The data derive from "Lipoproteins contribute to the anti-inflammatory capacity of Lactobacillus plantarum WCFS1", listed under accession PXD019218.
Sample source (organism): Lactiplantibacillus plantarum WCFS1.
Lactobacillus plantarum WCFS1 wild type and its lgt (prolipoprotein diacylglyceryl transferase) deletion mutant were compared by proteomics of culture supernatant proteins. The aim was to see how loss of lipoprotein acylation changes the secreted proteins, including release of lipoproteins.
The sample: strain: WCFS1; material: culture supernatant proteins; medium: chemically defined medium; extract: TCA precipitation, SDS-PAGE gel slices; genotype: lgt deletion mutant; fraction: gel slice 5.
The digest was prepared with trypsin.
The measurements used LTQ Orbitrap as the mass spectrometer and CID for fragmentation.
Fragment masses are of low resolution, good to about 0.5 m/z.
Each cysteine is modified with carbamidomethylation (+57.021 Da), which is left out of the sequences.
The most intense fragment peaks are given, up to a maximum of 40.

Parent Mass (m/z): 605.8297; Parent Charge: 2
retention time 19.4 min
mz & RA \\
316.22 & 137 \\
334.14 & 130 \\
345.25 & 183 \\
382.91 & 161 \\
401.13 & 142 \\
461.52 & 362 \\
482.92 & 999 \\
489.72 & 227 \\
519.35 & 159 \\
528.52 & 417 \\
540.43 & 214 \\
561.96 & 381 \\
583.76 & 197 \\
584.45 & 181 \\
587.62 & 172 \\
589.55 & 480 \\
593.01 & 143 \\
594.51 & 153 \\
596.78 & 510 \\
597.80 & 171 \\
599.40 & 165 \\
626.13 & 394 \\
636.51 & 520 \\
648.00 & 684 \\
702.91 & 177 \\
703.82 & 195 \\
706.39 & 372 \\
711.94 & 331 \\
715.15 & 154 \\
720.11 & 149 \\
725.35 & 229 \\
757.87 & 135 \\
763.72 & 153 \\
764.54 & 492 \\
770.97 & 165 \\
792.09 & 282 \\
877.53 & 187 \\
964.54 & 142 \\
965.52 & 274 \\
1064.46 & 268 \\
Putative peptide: MDSIKYQVVK, probability 0.99
Elemental formula: C54H91N13O16S; Precursor mass error: +1.7 ppm; Matched intensity: 38%; Bonds covered: 8 of 9; Protein: Oligopeptide ABC transporter, substrate binding protein (oppA, F9UN51); Location: 240-249
Peak identities: 316.22 is b3-H2O; 334.14 is b3; 345.25 is y3; 382.91 is y6(2+); 482.92 is y8(2+); 540.43 is y9(2+); 596.78 is precursor-H2O(2+); 636.51 is y5; 764.54 is y6; 877.53 is y7; 964.54 is y8; 965.52 is b8; 1064.46 is b9